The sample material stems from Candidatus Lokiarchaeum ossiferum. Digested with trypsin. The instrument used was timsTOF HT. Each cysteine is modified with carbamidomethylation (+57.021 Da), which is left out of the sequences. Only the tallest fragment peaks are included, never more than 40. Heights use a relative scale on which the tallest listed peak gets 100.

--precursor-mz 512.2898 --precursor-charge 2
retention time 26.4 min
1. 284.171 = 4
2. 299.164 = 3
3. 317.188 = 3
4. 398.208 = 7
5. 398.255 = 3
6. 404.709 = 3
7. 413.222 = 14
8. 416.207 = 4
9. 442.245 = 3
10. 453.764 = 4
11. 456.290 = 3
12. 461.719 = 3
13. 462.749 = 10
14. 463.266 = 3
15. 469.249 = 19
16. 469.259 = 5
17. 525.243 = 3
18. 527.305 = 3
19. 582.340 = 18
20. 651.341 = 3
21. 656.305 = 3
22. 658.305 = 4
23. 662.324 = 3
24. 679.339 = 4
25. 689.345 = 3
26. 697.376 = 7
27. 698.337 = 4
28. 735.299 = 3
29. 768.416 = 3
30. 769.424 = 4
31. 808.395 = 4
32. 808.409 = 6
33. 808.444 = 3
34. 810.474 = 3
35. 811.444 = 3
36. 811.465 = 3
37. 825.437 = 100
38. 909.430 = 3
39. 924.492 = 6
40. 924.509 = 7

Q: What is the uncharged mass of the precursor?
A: By the relation M = (m/z − 1.00728) × 2, M is 1022.565 Da.

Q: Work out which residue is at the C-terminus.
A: K (lysine).

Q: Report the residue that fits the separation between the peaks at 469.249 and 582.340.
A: Peak-to-peak difference 113.091; matches leucine or isoleucine (L/I), residue mass 113.084.

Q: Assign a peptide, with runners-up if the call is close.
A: VVGWIAHNK
Reliability: very strong, 99%

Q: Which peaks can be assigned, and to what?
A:
398.208 y3
404.709 y7-NH3^2+
413.222 y7^2+
442.245 b4
462.749 y8^2+
469.249 y4
582.340 y5
768.416 y6
808.409 y7-NH3
825.437 y7
924.509 y8